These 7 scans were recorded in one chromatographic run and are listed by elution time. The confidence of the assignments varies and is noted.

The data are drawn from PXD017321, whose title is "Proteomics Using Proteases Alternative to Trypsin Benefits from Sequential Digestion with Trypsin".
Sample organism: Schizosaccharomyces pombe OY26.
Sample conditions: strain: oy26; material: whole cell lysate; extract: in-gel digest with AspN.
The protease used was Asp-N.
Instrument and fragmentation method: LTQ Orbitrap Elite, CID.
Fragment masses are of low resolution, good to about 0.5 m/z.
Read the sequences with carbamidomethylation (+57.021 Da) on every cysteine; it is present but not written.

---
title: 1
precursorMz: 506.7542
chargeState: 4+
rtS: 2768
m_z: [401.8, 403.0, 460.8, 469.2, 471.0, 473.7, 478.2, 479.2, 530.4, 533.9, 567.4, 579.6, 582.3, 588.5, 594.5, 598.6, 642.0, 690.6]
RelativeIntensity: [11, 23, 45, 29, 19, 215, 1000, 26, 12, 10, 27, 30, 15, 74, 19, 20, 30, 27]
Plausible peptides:
  DPREFPSEEKLQRQHQ: strong
Matched intensity: 4%
Cleavages seen: 2 of 15
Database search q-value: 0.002
Source protein: 2-oxoglutarate dehydrogenase, mitochondrial (kgd1, O74378)
Location: 797-812
Peak identities:
y10 2+ 642.0
y11 2+ +P 690.6

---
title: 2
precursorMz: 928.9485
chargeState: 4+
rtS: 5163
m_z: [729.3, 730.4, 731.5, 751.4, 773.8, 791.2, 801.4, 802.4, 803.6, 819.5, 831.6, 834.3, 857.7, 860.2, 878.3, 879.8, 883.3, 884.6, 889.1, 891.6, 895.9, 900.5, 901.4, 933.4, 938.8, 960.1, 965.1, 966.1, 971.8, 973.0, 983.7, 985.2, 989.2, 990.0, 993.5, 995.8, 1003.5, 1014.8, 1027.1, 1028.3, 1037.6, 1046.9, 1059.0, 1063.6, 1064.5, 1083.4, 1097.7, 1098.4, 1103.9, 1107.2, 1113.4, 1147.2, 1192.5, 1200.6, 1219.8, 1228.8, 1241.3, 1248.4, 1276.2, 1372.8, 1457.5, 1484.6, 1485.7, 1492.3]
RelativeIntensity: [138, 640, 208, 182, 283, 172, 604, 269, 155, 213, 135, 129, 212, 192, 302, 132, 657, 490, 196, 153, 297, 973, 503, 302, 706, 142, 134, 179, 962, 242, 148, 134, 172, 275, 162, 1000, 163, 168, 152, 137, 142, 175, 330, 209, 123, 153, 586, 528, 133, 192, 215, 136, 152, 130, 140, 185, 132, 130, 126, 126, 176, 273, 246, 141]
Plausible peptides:
  DGNDFKFEPPTGAGLPSKGYDPGSNTYVAPSSVNVK: strong
Matched intensity: 35%
Cleavages seen: 6 of 35
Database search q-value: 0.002
Source protein: Aconitate hydratase, mitochondrial (SPAC24C9.06c, O13966)
Location: 525-560
Peak identities:
y7 730.4
y8 +A 801.4
y9 +V 900.5
y10 +Y 1063.6
b11 1248.4
b21 2+ 1097.7
b27 3+ 938.8
b28 3+ +V 971.8
b29 2+ +A 1492.3
y7 isotope 731.5
y8 isotope 802.4
y9 isotope 901.4
y10 isotope 1064.5

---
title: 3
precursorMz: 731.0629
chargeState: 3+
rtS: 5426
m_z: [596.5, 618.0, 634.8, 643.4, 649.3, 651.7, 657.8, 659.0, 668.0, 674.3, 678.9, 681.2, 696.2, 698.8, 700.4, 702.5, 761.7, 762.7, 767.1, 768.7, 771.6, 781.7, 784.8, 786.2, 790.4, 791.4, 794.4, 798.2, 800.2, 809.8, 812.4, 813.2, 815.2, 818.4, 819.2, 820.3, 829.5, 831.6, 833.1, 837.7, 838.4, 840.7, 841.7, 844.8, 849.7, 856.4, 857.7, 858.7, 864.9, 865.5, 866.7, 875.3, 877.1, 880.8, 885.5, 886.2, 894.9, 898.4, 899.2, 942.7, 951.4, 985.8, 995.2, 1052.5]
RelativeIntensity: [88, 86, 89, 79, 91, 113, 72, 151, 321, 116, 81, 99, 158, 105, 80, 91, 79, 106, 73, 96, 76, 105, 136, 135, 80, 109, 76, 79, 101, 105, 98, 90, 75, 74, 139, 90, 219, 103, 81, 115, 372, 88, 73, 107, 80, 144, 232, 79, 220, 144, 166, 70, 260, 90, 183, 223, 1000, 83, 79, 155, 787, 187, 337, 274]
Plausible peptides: unassigned

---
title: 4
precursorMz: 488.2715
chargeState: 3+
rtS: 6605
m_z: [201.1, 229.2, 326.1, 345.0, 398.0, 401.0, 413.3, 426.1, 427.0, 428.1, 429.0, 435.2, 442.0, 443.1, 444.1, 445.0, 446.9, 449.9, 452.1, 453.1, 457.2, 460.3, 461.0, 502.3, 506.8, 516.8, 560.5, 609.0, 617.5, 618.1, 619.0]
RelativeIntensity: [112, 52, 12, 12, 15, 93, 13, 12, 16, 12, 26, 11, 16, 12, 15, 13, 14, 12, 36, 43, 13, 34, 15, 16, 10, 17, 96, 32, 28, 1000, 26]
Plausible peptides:
  DIDSLIQRLRSF: strong
Matched intensity: 72%
Cleavages seen: 3 of 11
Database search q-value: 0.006
Source protein: Nucleoporin nup120 (nup120, O43044)
Location: 648-659
Peak identities:
y7 2+ 460.3
y9 2+ +SL 560.5
y10 2+ +D 618.1
b2 +DI 229.2
y10-H2O 2+ 609.0
a2 201.1

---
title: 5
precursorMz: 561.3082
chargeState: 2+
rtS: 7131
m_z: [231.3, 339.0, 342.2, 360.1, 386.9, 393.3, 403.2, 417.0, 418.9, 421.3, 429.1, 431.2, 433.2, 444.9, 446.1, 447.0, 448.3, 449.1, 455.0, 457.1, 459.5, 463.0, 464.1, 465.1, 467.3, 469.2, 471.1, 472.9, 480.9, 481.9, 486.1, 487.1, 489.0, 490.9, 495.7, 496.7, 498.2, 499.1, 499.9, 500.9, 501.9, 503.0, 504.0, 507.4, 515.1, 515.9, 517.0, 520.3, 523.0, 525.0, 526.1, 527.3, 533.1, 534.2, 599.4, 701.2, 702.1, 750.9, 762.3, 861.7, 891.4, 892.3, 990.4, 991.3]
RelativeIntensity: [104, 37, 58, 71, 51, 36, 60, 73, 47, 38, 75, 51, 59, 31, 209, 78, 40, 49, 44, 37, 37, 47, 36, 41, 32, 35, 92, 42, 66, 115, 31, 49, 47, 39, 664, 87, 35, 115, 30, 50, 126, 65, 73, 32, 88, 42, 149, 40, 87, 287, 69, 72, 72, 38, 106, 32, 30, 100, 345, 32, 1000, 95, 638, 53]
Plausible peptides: unidentified

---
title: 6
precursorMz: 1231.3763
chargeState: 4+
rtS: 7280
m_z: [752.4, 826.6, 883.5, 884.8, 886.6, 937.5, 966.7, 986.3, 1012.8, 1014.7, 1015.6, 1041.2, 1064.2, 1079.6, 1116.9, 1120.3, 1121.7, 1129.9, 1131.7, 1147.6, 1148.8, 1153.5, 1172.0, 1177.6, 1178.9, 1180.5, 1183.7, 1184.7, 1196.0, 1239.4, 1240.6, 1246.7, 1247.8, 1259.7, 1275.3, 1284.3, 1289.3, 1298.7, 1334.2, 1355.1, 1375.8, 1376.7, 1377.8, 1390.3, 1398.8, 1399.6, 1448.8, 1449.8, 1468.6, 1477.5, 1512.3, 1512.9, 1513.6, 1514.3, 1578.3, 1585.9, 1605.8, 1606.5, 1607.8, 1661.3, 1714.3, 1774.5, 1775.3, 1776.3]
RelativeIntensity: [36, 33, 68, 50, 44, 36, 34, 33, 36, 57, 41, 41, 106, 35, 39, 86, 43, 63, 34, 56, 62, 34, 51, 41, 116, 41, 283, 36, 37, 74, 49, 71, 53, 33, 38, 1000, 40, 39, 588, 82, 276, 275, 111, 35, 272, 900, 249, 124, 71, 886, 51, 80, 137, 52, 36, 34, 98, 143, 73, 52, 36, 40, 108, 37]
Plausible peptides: no confident match

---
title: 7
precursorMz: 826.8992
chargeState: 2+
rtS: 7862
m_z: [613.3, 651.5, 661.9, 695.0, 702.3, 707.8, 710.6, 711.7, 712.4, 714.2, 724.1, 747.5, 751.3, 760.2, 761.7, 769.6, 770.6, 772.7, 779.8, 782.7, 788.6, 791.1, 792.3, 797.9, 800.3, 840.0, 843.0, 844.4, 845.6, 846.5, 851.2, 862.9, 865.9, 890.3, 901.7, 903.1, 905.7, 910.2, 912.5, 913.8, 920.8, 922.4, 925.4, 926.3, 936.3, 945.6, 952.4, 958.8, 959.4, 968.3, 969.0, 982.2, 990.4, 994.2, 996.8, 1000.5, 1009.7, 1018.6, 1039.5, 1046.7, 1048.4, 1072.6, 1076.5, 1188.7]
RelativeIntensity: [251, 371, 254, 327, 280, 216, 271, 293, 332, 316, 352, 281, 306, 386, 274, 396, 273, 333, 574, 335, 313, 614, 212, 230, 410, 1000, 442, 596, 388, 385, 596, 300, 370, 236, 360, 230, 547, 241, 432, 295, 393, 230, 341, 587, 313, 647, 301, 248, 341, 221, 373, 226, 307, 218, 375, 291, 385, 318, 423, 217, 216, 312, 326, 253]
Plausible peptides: no confident match